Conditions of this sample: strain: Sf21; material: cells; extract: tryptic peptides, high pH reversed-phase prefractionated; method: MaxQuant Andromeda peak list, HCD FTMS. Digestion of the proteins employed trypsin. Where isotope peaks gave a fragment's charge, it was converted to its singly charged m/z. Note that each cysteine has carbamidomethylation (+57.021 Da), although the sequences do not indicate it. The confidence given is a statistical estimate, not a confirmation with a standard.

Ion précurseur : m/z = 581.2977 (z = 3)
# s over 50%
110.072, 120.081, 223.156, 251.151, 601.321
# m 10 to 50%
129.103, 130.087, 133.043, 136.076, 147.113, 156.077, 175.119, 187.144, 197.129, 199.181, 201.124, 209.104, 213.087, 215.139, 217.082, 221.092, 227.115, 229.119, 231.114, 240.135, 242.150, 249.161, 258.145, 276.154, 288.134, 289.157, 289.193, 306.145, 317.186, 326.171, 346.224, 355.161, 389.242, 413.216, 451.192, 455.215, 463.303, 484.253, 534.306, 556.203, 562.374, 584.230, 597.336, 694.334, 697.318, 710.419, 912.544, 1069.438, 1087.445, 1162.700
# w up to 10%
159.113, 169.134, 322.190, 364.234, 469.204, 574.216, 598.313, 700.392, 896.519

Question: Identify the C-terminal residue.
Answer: Lysine (K)

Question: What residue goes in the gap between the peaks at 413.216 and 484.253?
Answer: The spacing comes out at 71.037. That corresponds to alanine (A), residue mass 71.037.

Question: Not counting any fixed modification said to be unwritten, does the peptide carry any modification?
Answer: No, none.

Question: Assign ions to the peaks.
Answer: 147.113 = y1 +K | 276.154 = y2 +E | 413.216 = y3 +H | 484.253 = y4 +A | 597.336 = y5 +L | 710.419 = y6 +L | 896.519 = y8 +SV | 258.145 = b2 +EK | 129.103 = y1-H2O | 130.087 = y1-NH3 | 240.135 = b2-H2O | 355.161 = b3-NH3 | 469.204 = b4-H2O | 584.230 = b5-H2O | 697.318 = b6-H2O | 322.190 = int. LAH | 110.072 = imm. H

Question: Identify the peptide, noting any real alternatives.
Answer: EKNDDIMSVLLAHEK
Confidence: 99%